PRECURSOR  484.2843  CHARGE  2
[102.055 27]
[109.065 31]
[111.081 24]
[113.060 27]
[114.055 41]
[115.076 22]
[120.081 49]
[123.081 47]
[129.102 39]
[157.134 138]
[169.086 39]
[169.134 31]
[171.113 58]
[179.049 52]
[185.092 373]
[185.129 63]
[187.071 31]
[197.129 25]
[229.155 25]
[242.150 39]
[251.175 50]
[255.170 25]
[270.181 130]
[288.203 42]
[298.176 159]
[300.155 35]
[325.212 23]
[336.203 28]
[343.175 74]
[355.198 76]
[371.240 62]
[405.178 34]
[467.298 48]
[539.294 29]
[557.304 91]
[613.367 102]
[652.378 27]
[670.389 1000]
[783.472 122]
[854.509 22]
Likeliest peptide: [Acetyl]-AALGEPVRL - 99%
Modified residues: acetylation on the N-terminus | Formula: C43H74N12O13 | Precursor error: +4.4 ppm | Share of listed intensity explained: 77% | Source protein: Protein lin-7 homolog C (Lin7c, O88952) | Position in protein: 2-10 | Organism: Mus musculus
Labelled peaks:
102.055 → E immonium
114.055 → b1
157.134 → AL-CO internal
169.134 → PV-CO internal
171.113 → LG internal
185.092 → b2
185.129 → AL internal
187.071 → GE internal
197.129 → PV internal
242.150 → ALG internal
270.181 → a3
288.203 → y2
298.176 → b3
300.155 → LGE internal
355.198 → b4
467.298 → y4-NH3
613.367 → y5
652.378 → y6-H2O
670.389 → y6
783.472 → y7
854.509 → y8

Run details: Organism of origin: Mus musculus. Conditions of this sample: material: brain; strain: C57BL/KS; genotype: Lepr db/+; health: lean control; time: age 15 weeks. No protease was used to prepare these peptides. Fragmentation was done with HCD.